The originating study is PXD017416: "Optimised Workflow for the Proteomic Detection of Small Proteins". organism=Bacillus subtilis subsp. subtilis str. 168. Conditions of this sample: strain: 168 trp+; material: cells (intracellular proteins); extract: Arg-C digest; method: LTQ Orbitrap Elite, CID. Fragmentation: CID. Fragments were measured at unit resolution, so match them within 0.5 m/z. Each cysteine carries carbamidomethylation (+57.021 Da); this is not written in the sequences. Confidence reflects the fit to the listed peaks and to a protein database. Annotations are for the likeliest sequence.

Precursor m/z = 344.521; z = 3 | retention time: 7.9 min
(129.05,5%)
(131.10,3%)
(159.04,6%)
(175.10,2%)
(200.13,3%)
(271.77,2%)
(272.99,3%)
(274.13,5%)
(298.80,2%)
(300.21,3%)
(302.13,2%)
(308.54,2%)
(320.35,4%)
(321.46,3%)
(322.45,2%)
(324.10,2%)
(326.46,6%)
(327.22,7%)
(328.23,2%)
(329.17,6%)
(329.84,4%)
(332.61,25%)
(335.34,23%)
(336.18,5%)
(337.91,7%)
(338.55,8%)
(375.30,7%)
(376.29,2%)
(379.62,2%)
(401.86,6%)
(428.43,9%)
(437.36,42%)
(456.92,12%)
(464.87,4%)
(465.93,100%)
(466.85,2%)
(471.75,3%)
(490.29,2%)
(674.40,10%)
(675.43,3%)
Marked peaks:
175.10,y1 +R
274.13,y2 +V
375.30,y3 +T
490.29,y4 +D
674.40,y6 +PS
337.91,y6^2
401.86,y7^2 +K
437.36,y8^2 +A
465.93,y9^2 +G
159.04,b2 +TG
271.77,b6^2
428.43,y8-H2O^2
456.92,y9-H2O^2
131.10,a2
338.55,parent-H2O^3
376.29,y3 isotope
675.43,y6 isotope
Putative IDs:
1. TGAKPSDTVR (prob. 0.99)
Modified residues: none
Formula: C42H74N14O16
Calculated mass: 1030.5407 Da
Intensity explained: 65%
Bonds covered: 8 of 9
Protein's organism: Bacillus subtilis
Observed mass: 1030.541 Da
Termini: one end was not made by the enzyme
Stretches of unproven order: P5-S6